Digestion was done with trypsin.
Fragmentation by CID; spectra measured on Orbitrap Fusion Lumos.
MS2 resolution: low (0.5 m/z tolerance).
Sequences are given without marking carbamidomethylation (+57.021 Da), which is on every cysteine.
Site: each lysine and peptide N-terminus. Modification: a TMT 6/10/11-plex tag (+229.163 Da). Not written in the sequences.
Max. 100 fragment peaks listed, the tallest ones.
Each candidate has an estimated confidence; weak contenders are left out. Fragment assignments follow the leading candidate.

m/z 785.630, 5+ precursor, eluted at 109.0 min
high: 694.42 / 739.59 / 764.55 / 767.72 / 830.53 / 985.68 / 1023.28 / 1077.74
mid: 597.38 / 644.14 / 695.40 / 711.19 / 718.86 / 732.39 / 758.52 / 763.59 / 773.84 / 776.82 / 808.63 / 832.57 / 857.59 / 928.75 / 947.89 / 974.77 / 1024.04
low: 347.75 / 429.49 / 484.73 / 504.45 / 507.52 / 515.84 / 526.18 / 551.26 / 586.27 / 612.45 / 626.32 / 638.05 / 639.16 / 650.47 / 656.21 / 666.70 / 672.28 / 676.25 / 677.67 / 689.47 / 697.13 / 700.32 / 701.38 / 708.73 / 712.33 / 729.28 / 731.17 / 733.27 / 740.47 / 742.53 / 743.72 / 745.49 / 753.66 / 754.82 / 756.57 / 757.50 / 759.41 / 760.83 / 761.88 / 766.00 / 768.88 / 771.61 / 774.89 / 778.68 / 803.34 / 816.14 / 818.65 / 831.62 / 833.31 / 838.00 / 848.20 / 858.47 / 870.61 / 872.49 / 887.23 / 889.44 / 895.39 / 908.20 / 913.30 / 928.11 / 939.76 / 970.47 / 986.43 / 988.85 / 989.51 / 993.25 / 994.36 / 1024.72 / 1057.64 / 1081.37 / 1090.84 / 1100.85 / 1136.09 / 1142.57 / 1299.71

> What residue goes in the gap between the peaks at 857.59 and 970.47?
It works out to 112.88, which fits leucine or isoleucine (L/I) (residue mass 113.08).

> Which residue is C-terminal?
Arginine [R].

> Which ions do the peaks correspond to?
  347.75 y6^2
  597.38 y5
  694.42 y6
  695.40 y6 M+1
  773.84 b10^2
  830.53 b17^3
  857.59 y7
  858.47 y7 M+1
  947.89 b21^3
  970.47 y8
  974.77 b14^2
  985.68 b22^3
  989.51 y16^2
  1023.28 b15^2
  1024.72 y17^2
  1077.74 b24^3

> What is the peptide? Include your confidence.
QPTEEEASSKEDSAPSKPVVGIIYPPPEVR
Match confidence: 95%

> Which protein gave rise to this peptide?
Splicing factor 3A subunit 1 (SF3A1, Q15459), residues 21 to 50.

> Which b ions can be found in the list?
b10, b14, b15, b17, b21, b22 and b24.

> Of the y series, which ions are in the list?
y5, y6, y7, y8, y16 and y17.